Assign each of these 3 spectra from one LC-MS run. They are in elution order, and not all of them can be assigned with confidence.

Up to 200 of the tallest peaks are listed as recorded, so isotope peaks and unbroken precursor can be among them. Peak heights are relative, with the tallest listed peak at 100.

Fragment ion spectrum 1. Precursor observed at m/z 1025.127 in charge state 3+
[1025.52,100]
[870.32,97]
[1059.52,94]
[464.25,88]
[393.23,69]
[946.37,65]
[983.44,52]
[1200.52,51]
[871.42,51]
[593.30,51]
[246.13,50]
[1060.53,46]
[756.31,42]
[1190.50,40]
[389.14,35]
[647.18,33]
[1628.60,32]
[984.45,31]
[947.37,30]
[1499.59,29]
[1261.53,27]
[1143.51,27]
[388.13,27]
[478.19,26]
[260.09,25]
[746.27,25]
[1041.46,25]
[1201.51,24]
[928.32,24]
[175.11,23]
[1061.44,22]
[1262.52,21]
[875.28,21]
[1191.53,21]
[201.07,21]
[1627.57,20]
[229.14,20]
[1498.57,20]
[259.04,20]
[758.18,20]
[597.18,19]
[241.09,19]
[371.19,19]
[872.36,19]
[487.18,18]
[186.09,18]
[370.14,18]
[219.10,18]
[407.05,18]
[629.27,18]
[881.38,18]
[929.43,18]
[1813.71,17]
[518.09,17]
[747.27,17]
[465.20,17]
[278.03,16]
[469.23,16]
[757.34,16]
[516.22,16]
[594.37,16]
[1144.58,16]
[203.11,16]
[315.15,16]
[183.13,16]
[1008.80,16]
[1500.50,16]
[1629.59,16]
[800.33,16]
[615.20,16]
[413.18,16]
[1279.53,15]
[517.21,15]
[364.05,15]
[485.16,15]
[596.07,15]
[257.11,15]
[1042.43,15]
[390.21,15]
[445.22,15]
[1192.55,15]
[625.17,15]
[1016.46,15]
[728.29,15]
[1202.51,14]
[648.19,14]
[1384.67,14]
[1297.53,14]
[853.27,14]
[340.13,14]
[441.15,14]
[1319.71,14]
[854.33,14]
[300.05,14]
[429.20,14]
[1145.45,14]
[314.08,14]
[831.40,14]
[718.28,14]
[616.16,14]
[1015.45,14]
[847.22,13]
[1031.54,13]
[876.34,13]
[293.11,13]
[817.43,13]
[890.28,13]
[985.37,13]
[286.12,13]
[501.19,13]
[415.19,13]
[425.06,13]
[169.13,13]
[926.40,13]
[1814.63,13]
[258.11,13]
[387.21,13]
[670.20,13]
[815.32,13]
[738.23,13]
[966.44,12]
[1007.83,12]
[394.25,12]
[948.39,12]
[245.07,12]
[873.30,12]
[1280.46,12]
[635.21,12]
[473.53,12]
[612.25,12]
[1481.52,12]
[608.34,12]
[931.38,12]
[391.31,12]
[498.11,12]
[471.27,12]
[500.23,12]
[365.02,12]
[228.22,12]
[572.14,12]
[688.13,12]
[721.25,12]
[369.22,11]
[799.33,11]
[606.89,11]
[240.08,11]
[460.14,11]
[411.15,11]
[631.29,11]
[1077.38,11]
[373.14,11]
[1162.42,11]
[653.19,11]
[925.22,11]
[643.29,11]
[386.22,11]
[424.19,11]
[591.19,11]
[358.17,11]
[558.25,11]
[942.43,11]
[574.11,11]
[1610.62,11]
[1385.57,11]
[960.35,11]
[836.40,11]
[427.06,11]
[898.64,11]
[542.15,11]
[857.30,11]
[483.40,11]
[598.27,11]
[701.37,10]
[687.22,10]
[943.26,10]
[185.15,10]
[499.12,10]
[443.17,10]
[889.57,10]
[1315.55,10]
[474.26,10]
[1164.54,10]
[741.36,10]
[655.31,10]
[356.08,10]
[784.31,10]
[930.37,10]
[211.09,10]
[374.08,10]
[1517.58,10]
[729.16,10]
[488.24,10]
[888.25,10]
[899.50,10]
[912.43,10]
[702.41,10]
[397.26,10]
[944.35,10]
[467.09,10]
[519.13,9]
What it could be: {"MKEEEVEALMAGQED[Dehydrated]SNGC[Carbamidomethyl]INYEAFVK": 0.60, "MKEEEVEALMAGQEDS[Dehydrated]NGC[Carbamidomethyl]INYEAFVK": 0.20, "MKEEEVEALMAGQE[Dehydrated]DSNGC[Carbamidomethyl]INYEAFVK": 0.10}
The peaks do not settle the modification site.
Measured neutral mass: 3072.359 Da
Peak assignments (first sequence): 229.14: y2-17; 246.13: y2; 260.09: b2; 389.14: b3; 393.23: y3; 394.25: y3+i; 464.25: y4; 465.20: y4+i; 501.19: b4-17; 518.09: b4; 593.30: y5; 594.37: y5+i; 629.27: b5-18; 631.29: b11^2; 647.18: b5; 648.19: b5+i; 728.29: b6-18; 746.27: b6; 756.31: y6; 757.34: y6+i; 857.30: b7-18; 870.32: y7; 871.42: y7+i; 875.28: b7; 876.34: b7+i; 928.32: b8-18 or b17-18^2; 942.43: y17^2; 946.37: b8; 947.37: b8+i; 983.44: y8; 984.45: y8+i; 1041.46: b9-18; 1059.52: b9; 1060.53: b9+i; 1143.51: y9; 1144.58: y9+i; 1164.54: y21^2; 1190.50: b10; 1191.53: b10+i; 1200.52: y10; 1201.51: y10+i; 1261.53: b11; 1262.52: b11+i; 1498.57: y13; 1627.57: y14

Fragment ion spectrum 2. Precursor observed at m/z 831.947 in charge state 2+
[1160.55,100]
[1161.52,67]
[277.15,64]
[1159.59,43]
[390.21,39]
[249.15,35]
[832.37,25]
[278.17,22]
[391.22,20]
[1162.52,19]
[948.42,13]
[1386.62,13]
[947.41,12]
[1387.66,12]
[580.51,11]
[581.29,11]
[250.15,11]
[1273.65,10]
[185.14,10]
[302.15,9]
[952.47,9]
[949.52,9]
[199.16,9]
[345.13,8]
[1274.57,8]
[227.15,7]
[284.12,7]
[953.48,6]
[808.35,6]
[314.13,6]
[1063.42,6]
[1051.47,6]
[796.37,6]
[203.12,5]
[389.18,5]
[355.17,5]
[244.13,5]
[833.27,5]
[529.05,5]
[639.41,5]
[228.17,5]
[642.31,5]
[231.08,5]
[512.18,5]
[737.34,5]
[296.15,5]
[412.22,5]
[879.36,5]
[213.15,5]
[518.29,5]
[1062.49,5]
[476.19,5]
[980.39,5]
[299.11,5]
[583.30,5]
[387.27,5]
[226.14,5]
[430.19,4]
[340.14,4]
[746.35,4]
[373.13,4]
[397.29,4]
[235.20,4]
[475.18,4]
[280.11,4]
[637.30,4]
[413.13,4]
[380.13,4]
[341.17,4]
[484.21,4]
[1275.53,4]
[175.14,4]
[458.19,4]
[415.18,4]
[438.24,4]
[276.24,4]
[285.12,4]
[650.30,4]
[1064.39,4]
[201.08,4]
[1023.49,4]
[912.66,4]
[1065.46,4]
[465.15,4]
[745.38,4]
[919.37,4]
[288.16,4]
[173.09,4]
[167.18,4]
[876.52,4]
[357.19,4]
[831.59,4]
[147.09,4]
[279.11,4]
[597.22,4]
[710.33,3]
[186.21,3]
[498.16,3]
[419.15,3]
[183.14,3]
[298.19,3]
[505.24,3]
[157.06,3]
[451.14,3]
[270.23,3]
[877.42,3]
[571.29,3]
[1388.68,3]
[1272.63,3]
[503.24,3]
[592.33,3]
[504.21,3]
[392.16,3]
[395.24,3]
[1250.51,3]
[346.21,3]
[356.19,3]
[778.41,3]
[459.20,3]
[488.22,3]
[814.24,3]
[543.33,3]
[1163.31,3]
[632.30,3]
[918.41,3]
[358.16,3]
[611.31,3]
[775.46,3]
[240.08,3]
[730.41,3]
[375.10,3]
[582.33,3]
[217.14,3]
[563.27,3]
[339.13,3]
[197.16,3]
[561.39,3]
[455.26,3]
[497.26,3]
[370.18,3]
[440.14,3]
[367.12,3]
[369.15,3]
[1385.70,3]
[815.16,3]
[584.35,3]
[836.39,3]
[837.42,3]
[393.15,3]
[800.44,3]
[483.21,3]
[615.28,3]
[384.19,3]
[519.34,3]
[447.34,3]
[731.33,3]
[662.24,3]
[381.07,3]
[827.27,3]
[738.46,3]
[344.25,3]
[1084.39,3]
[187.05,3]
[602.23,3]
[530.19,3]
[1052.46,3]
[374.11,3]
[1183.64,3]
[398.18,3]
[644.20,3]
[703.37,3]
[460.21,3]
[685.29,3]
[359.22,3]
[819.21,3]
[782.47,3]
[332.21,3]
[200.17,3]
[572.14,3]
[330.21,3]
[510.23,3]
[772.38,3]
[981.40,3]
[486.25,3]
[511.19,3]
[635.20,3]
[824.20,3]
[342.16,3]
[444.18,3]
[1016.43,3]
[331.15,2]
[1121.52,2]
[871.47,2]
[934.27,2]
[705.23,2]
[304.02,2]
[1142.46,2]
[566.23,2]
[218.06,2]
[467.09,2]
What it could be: {"YILLPDAMN[Deamidated]IELTR": 0.85}
Measured neutral mass: 1661.879 Da
Peak assignments: 175.14: y1; 249.15: a2; 277.15: b2; 389.18: y3; 390.21: b3; 503.24: b4; 518.29: y4; 746.35: y6; 948.42: y8; 949.52: y8+i; 1063.42: y9; 1064.39: y9+i; 1160.55: y10; 1161.52: y10+i; 1273.65: y11; 1386.62: y12

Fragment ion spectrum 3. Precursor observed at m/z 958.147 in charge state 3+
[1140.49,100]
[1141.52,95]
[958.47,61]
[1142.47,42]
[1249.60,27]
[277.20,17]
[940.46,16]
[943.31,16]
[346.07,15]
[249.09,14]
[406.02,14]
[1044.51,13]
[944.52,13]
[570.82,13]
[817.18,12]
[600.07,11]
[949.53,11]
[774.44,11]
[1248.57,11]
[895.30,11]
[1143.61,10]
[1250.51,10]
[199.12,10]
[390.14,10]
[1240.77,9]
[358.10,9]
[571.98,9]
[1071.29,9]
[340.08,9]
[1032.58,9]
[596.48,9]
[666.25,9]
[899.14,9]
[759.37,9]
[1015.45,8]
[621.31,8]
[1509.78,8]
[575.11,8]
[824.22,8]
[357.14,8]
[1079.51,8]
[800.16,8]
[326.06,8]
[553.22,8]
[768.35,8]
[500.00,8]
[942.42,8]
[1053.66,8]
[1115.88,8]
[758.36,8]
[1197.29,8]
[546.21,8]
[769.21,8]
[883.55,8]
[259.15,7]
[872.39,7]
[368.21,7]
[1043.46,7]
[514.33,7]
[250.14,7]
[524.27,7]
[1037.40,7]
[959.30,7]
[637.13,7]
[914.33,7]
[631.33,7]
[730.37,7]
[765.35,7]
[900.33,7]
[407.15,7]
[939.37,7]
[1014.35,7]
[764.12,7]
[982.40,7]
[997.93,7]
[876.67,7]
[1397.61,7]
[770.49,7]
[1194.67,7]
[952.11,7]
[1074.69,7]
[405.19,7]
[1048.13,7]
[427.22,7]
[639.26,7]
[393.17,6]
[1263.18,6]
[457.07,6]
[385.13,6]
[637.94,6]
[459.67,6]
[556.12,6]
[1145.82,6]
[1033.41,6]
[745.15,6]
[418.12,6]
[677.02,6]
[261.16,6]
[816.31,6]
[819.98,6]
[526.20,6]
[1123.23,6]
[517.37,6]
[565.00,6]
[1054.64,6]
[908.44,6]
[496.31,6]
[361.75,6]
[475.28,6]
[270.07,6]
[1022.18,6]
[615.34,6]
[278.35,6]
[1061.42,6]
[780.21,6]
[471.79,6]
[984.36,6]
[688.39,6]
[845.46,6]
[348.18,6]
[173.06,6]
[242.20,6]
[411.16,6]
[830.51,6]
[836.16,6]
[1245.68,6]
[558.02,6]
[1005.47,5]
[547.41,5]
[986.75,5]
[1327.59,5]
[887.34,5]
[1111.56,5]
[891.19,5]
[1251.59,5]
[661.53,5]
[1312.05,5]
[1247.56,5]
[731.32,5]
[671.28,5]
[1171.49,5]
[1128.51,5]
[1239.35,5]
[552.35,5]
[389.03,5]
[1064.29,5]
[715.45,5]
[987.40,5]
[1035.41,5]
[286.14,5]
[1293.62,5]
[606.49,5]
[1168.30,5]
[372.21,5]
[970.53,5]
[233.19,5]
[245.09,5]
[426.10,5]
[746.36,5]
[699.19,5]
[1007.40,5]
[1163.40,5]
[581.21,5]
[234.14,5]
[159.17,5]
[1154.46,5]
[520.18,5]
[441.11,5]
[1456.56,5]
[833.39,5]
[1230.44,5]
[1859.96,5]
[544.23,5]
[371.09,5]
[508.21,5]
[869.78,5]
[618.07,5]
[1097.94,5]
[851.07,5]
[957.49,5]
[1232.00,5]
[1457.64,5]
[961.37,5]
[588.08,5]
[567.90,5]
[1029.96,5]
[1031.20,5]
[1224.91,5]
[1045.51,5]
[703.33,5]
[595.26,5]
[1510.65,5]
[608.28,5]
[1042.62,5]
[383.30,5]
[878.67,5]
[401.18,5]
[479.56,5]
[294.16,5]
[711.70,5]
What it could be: {"EEVVSELGNGIAAFESVPTAIYC[Carbamidomethyl]FLR selected as M+1": 0.20, "EEVVSELGN[Deamidated]GIAAFESVPTAIYC[Carbamidomethyl]FLR": 0.20}
Measured neutral mass: 2871.419 Da (M+1 peak)
Peak assignments (first sequence): 259.15: b2; 340.08: b3-18; 358.10: b3; 544.23: b5; 570.82: y9^2; 595.26: y4; 600.07: b12^2; 817.18: b16^2; 940.46: b9-17; 942.42: y7; 1015.45: y18^2; 1140.49: y9; 1248.57: y23-18^2

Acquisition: Sampled organism(s): Homo sapiens. Recorded for this sample: material: skeletal muscle biopsy; clinical group: healthy (no neuromuscular disorder); extract: whole tissue protein lysate, tryptic digest. Protease used: trypsin. Tandem mass spectra were obtained on Orbitrap Fusion Lumos by means of HCD fragmentation. Fragment tolerance: 0.5 m/z.